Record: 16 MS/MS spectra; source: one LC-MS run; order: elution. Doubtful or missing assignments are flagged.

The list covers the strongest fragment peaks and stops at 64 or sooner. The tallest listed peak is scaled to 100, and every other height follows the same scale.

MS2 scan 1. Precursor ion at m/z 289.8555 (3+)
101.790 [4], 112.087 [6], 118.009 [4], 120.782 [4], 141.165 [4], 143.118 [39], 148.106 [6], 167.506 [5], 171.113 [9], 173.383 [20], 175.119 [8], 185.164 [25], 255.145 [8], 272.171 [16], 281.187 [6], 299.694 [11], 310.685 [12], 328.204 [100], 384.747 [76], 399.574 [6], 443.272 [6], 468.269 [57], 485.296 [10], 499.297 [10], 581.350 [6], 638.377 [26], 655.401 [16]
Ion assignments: 175.119 y1 +R, 272.171 y2 +P, 485.296 y4 +GR, 299.694 y5++ +L, 655.401 y6 +G, 328.204 y6++, 384.747 y7++ +L, 255.145 y2-NH3, 468.269 y4-NH3, 581.350 y5-NH3, 638.377 y6-NH3, 185.164 a2, 143.118 LG-CO internal, 171.113 LG internal, 112.087 imm. R-NH3
Proposed sequence: VLGLGRPR
Estimated confidence: high, 99%
Explained intensity: 83%; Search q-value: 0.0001; Protein match: FtsX-like permease family protein (FEAC_14960, A0A0D8FUV1); Residues: 944-951; Residues whose order the peaks leave open: G5-R6

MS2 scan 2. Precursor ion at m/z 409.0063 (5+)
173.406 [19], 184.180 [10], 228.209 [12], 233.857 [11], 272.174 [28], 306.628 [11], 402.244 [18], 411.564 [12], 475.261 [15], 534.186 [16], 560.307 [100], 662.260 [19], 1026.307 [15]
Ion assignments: 272.174 y2 +PR, 560.307 y10++, 411.564 y11+++ +L
Proposed sequence: FDRDM[Oxidation]AGLGLARPHSEPR
Estimated confidence: low, 60%

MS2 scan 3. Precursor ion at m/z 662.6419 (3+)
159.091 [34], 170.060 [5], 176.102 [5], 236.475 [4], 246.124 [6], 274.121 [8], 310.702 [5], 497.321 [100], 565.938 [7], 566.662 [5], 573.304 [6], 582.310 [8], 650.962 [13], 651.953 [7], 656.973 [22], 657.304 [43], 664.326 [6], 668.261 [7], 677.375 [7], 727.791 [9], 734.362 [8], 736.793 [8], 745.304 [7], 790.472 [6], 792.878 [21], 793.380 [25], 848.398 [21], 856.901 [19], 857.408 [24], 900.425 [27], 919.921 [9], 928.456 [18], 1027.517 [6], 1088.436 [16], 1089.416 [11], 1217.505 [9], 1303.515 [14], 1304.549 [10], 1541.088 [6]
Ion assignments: 497.321 y4, 928.456 y8, 1027.517 y9 +V, 664.326 y11++ +YH, 792.878 y14++ +GEA, 856.901 y15++ +Q, 900.425 y16++ +S, 274.121 b2 +WS, 745.304 b13++, 848.398 y15-NH3++, 736.793 b13-NH3++, 246.124 a2, 656.973 precursor-NH3+++, 159.091 imm. W, 657.304 precursor-NH3+++ M+1, 793.380 y14++ M+1, 857.408 y15++ M+1
Proposed sequence: WSQGEAYHVSNDDPRPK
Estimated confidence: fairly high, 90%
Explained intensity: 69%; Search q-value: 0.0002; Protein match: Leucine--tRNA ligase (leuS, A0A0D8FV22); Residues: 27-43; Residues whose order the peaks leave open: G4-A6, Y7-H8, S10-D13, P14-K17

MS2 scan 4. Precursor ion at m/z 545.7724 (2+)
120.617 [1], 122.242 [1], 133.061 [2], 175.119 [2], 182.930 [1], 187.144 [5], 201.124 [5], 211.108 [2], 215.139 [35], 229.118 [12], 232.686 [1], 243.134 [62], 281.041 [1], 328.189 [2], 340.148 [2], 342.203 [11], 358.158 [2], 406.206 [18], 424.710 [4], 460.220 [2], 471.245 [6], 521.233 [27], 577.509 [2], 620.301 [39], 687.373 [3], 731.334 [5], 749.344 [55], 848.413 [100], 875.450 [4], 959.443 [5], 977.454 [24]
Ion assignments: 175.119 y1 +R, 406.206 y4 +GSS, 521.233 y5 +D, 620.301 y6 +V, 749.344 y7 +E, 848.413 y8 +V, 424.710 y8++, 977.454 y9 +E, 243.134 b2 +IE, 342.203 b3 +V, 471.245 b4 +E, 731.334 y7-H2O, 959.443 y9-H2O, 215.139 a2, 201.124 EV-CO internal, 211.108 EV-H2O internal, 229.118 EV internal, 328.189 VEV internal, 340.148 EVE-H2O internal, 358.158 EVE internal
Proposed sequence: IEVEVDGSSR
Estimated confidence: high, 99%
Explained intensity: 95%; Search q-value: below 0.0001; Protein match: Ribosome maturation factor RimP (rimP, A0A0D8FVX1); Residues: 122-131; Residues whose order the peaks leave open: G7-S9

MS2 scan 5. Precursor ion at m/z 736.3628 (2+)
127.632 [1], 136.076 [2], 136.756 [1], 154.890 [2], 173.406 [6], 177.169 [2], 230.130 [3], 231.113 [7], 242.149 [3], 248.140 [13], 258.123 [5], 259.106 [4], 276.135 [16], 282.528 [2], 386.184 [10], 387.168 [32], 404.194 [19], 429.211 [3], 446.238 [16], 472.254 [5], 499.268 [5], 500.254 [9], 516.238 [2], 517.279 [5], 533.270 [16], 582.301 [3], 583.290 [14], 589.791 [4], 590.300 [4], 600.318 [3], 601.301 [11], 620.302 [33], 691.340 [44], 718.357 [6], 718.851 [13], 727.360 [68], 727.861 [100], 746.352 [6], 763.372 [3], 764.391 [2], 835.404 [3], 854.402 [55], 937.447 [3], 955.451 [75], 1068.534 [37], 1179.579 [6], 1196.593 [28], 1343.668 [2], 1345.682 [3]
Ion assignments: 446.238 y4, 533.270 y5 +S, 620.302 y6 +S, 691.340 y7 +A, 854.402 y8 +Y, 955.451 y9 +T, 1068.534 y10 +L, 1196.593 y11 +Q, 1343.668 y12 +F, 276.135 b2 +QF, 404.194 b3 +Q, 517.279 b4 +L, 429.211 y4-NH3, 516.238 y5-NH3, 937.447 y9-H2O, 589.791 y11-H2O++, 258.123 b2-H2O, 259.106 b2-NH3, 386.184 b3-H2O, 387.168 b3-NH3, 499.268 b4-H2O, 500.254 b4-NH3, 600.318 b5-H2O, 601.301 b5-NH3, 763.372 b6-H2O, 835.404 b7-NH3, 248.140 a2, 727.360 precursor-H2O++, 242.149 QL internal, 136.076 imm. Y, 727.861 precursor-H2O++ M+1
Proposed sequence: QFQLTYASSPSSR
Estimated confidence: high, 99%
Explained intensity: 88%; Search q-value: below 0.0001; Protein match: Lipoprotein (FEAC_28390, A0A0D8FR37); Residues: 78-90; Residues whose order the peaks leave open: P10-R13

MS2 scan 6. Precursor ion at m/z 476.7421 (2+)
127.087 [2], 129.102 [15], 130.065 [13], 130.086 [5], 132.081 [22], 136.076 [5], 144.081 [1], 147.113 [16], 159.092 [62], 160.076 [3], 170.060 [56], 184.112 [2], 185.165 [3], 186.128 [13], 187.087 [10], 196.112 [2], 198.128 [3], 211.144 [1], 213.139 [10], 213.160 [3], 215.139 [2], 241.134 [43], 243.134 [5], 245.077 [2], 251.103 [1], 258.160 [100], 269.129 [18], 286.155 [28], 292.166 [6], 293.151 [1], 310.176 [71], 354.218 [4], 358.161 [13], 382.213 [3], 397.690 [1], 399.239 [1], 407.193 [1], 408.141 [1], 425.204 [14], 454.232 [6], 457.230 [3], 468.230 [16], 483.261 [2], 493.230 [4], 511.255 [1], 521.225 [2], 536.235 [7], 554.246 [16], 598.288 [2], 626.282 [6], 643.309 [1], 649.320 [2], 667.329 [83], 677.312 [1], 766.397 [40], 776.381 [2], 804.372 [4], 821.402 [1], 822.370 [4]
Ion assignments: 147.113 y1 +K, 310.176 y2 +Y, 425.204 y3 +D, 554.246 y4 +E, 667.329 y5 +I, 766.397 y6 +V, 286.155 b2 +WV, 399.239 b3 +I, 643.309 b5 +ED, 129.102 y1-H2O, 130.086 y1-NH3, 292.166 y2-H2O, 293.151 y2-NH3, 407.193 y3-H2O, 536.235 y4-H2O, 649.320 y5-H2O, 258.160 a2, 468.230 precursor-NH3++, 185.165 VI-CO internal, 213.160 VI internal, 215.139 IE-CO internal, 243.134 IE internal, 245.077 ED internal, 358.161 IED internal, 408.141 EDY internal, 457.230 VIED internal, 521.225 IEDY internal, 136.076 imm. Y, 159.092 imm. W
Proposed sequence: WVIEDYK
Estimated confidence: high, 99%
Explained intensity: 68%; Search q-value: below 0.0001; Protein match: Small ribosomal subunit protein uS3 (rpsC, A0A0D8FWT4); Residues: 31-37; Residues whose order the peaks leave open: none

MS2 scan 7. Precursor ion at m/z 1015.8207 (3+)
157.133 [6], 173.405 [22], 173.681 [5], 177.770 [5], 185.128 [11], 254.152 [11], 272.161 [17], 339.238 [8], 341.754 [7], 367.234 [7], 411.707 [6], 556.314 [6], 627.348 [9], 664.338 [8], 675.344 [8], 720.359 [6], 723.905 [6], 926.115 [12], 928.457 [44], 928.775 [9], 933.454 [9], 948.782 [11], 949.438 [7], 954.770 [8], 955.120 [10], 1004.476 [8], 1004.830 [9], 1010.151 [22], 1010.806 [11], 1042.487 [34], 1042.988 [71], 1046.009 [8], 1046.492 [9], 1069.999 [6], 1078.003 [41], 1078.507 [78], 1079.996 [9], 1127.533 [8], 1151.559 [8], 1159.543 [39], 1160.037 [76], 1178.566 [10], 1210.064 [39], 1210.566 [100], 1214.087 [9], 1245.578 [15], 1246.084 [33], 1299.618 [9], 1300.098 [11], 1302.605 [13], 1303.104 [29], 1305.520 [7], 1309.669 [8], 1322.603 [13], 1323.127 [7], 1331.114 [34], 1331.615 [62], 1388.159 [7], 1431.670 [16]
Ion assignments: 664.338 y6, 1042.487 y20++, 1078.003 y21++ +A, 1159.543 y22++ +Y, 1210.064 y23++ +T, 1245.578 y24++ +A, 1302.605 y25++ +N, 1331.114 y26++ +G, 185.128 b2 +IA, 272.161 b3 +S, 556.314 b6 +IGN, 627.348 b7 +A, 1322.603 y12-NH3, 1046.009 y21-CH4SO++, 1127.533 y22-CH4SO++, 254.152 b3-H2O, 367.234 b4-H2O, 157.133 a2, 1010.151 precursor-NH3+++, 1042.988 y20++ M+1, 1078.507 y21++ M+1, 1160.037 y22++ M+1, 1210.566 y23++ M+1, 1246.084 y24++ M+1, 1303.104 y25++ M+1, 1331.615 y26++ M+1
Proposed sequence: IASIGNATYAGSDSEAVVSYRPGDLAM[Oxidation]GEK
Estimated confidence: fairly high, 90%
Explained intensity: 71%; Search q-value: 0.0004; Protein match: Putative transcriptional regulator YvhJ (yvhJ, A0A0D8FXJ1); Residues: 408-437; Residues whose order the peaks leave open: I1-A2, G11-D24, L25-K30

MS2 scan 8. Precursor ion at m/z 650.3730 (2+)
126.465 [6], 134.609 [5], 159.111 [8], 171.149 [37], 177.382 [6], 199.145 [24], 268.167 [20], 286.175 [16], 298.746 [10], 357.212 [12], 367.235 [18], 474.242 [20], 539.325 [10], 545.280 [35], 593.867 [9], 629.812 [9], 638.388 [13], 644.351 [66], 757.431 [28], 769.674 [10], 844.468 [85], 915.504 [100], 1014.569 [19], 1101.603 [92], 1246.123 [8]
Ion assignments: 474.242 y4, 545.280 y5 +A, 644.351 y6 +V, 757.431 y7 +L, 844.468 y8 +S, 915.504 y9 +A, 1014.569 y10 +V, 1101.603 y11 +S, 199.145 b2 +VV, 286.175 b3 +S, 268.167 b3-H2O, 367.235 b4-H2O, 638.388 b7-H2O, 171.149 a2, 357.212 VSVA internal
Proposed sequence: VVSVASLVANQGR
Estimated confidence: high, 99%
Explained intensity: 88%; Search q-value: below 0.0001; Protein match: 3-oxoacyl-[acyl-carrier-protein] reductase FabG (fabG5, A0A0D8FTR4); Residues: 139-151; Residues whose order the peaks leave open: N10-R13

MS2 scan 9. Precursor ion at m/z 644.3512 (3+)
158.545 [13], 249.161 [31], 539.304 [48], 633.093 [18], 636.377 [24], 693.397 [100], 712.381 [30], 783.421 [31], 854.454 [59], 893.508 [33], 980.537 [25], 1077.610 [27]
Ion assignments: 636.377 y5, 693.397 y6 +G, 893.508 y8 +SL, 980.537 y9 +S, 1077.610 y10 +P, 539.304 y10++, 712.381 b6, 783.421 b7 +A, 854.454 b8 +A, 249.161 a2
Proposed sequence: YLQGHIAAPSSLGQLFTK
Estimated confidence: fairly high, 90%
Explained intensity: 93%; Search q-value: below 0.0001; Protein match: Penicillin-binding protein A (pbpA, A0A0D8FUB7); Residues: 108-125; Residues whose order the peaks leave open: Y1-I6, S11-L12, Q14-K18

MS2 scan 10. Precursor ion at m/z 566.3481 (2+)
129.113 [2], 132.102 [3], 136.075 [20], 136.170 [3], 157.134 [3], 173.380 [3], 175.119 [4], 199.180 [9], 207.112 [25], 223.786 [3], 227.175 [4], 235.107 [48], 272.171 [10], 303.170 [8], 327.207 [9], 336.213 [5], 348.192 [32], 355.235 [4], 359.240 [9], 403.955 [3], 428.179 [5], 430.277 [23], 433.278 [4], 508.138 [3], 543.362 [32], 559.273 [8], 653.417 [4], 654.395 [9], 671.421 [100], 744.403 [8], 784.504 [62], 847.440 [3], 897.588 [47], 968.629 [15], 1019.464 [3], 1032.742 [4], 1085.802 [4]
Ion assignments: 175.119 y1 +R, 359.240 y3 +AL, 430.277 y4 +A, 543.362 y5 +L, 671.421 y6 +Q, 336.213 y6++, 784.504 y7 +I, 897.588 y8 +L, 968.629 y9 +A, 235.107 b2 +YA, 348.192 b3 +L, 654.395 y6-NH3, 207.112 a2, 199.180 LI-CO internal, 227.175 LI internal, 355.235 LIQ internal, 129.113 imm. R, 136.075 imm. Y
Proposed sequence: YALIQLAALR
Estimated confidence: high, 99%
Explained intensity: 83%; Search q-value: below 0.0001; Protein match: Uncharacterized protein (FEAC_15160, A0A0D8FUX1); Residues: 182-191; Residues whose order the peaks leave open: A8-L9

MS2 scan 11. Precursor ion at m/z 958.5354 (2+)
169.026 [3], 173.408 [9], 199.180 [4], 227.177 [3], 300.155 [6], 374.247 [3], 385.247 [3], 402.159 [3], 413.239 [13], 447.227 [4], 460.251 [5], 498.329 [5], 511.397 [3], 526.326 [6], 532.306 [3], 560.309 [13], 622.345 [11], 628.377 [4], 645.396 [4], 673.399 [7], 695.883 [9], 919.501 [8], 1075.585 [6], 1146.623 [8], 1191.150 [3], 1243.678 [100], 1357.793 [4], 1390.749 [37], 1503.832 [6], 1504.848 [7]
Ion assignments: 460.251 y4, 919.501 y8, 1075.585 y10 +GV, 1146.623 y11 +A, 1243.678 y12 +P, 622.345 y12++, 1390.749 y13 +F, 695.883 y13++, 1503.832 y14 +I, 227.177 b2 +LI, 413.239 b4 +GE, 526.326 b5 +I, 673.399 b6 +F, 199.180 a2, 385.247 a4, 498.329 a5, 645.396 a6, 300.155 IGE internal, 447.227 GEIF internal, 1504.848 y14 M+1
Proposed sequence: LIGEIFPAGVFNVVLGDR
Estimated confidence: fairly high, 90%
Explained intensity: 84%; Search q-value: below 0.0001; Protein match: Gamma-aminobutyraldehyde dehydrogenase (prr, A0A0D8FY51); Residues: 190-207; Residues whose order the peaks leave open: G3-E4, G9-V10, F11-V14, L15-R18

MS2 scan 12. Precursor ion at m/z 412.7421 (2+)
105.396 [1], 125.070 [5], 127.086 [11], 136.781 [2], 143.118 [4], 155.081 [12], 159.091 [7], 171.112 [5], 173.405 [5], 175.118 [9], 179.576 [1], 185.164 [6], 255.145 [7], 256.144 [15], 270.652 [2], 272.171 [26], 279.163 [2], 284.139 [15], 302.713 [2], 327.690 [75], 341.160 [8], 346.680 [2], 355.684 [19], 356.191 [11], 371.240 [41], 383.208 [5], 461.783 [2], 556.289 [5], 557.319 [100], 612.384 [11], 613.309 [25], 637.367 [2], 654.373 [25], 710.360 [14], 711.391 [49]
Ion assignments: 175.118 y1 +R, 272.171 y2 +P, 371.240 y3 +V, 557.319 y4 +W, 279.163 y4++, 654.373 y5 +P, 327.690 y5++, 711.391 y6 +G, 171.112 b2 +LG, 255.145 y2-NH3, 270.652 y4-NH3++, 143.118 a2, 127.086 GP-CO internal, 155.081 GP internal, 256.144 PW-CO internal, 284.139 PW internal, 341.160 GPW internal, 383.208 PWV internal, 159.091 imm. W
Proposed sequence: LGPWVPR
Estimated confidence: high, 99%
Explained intensity: 79%; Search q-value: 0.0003; Protein match: Leucine-binding protein domain-containing protein (FEAC_01550, A0A0D8FY18); Residues: 275-281; Residues whose order the peaks leave open: none

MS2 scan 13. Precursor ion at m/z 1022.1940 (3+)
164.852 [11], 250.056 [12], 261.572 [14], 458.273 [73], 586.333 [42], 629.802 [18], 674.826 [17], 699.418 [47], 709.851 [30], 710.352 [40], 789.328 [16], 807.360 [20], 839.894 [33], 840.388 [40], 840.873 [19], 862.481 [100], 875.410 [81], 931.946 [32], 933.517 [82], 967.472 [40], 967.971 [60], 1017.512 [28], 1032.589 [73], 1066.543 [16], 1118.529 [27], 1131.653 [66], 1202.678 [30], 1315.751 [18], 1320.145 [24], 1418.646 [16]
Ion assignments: 458.273 y4, 586.333 y5 +Q, 699.418 y6 +L, 862.481 y7 +Y, 933.517 y8 +A, 1032.589 y9 +V, 1131.653 y10 +V, 1202.678 y11 +A, 807.360 b7, 1118.529 b10 +PTL
Proposed sequence: FLSEDQSPTLSAAAMEALAVVAYLQPVSR
Estimated confidence: fairly high, 90%
Explained intensity: 50%; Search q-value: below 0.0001; Protein match: Segregation and condensation protein B (FEAC_22260, A0A0D8FUU5); Residues: 80-108; Residues whose order the peaks leave open: F1-S7, P8-L10, S11-L18, P26-R29

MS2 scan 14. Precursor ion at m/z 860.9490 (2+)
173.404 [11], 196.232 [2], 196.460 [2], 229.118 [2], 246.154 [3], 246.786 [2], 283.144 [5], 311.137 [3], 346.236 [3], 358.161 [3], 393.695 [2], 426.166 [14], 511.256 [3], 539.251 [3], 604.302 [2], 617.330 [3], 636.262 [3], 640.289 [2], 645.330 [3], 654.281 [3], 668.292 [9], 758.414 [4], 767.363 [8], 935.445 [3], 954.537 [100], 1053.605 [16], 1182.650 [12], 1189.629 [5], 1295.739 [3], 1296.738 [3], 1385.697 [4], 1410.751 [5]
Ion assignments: 246.154 y2 +AR, 645.330 y6, 758.414 y7 +I, 954.537 y9 +PV, 1053.605 y10 +V, 1182.650 y11 +E, 1295.739 y12 +L, 1410.751 y13 +D, 311.137 b2 +FY, 426.166 b3 +D, 539.251 b4 +L, 668.292 b5 +E, 767.363 b6 +V, 283.144 a2, 511.256 a4, 229.118 DL internal, 358.161 DLE internal, 1296.738 y12 M+1
Proposed sequence: FYDLEVPVIANVDAR
Estimated confidence: high, 99%
Explained intensity: 81%; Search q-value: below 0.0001; Protein match: [acyl-carrier-protein] S-malonyltransferase (baeC, A0A0D8FSJ5); Residues: 214-228; Residues whose order the peaks leave open: F1-Y2, P7-V8, A10-D13, A14-R15

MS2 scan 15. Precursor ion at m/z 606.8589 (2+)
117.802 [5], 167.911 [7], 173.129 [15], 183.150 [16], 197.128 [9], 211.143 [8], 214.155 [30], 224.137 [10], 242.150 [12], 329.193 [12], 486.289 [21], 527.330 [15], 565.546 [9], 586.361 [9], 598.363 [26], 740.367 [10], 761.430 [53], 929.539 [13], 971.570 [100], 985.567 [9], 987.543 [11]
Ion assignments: 329.193 y3 +PGR, 527.330 y5 +VV, 598.363 y6 +A, 761.430 y7 +Y, 971.570 y9 +PI, 486.289 y9++, 242.150 b2 +QL, 224.137 b2-H2O, 214.155 a2, 183.150 LP-CO internal, 197.128 VP internal, 211.143 LP internal
Proposed sequence: QLPIYAVVPGR
Estimated confidence: high, 99%
Explained intensity: 78%; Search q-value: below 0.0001; Protein match: Phenylalanine--tRNA ligase alpha subunit (pheS, A0A0D8FTR1); Residues: 196-206; Residues whose order the peaks leave open: Q1-L2, P3-I4, P9-R11

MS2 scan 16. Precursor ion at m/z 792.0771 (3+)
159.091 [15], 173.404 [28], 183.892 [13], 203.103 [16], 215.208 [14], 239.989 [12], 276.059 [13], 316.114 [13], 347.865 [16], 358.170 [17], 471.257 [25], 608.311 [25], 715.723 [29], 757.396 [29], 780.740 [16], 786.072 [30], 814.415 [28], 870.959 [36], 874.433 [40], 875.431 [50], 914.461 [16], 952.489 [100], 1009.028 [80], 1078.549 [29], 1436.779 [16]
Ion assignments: 1078.549 y11, 608.311 y12++ +H, 757.396 y16++, 814.415 y17++ +N, 870.959 y18++ +I, 952.489 y19++ +Y, 1009.028 y20++ +L, 715.723 y21+++ +K, 358.170 b3 +NDK, 471.257 b4 +L, 786.072 precursor-H2O+++, 159.091 imm. W
Proposed sequence: NDKLYINAGGIHGSGLSVTSGWK
Estimated confidence: fairly high, 90%
Explained intensity: 63%; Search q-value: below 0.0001; Residues whose order the peaks leave open: N1-D2, A8-I11, G13-K23

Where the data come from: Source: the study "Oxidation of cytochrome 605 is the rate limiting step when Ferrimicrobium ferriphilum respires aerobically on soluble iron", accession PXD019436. Source species: Ferrimicrobium acidiphilum DSM 19497. Recorded for this sample: strain: DSM 19497; material: cells. enzyme=trypsin. Spectra were recorded on Orbitrap Fusion using HCD fragmentation.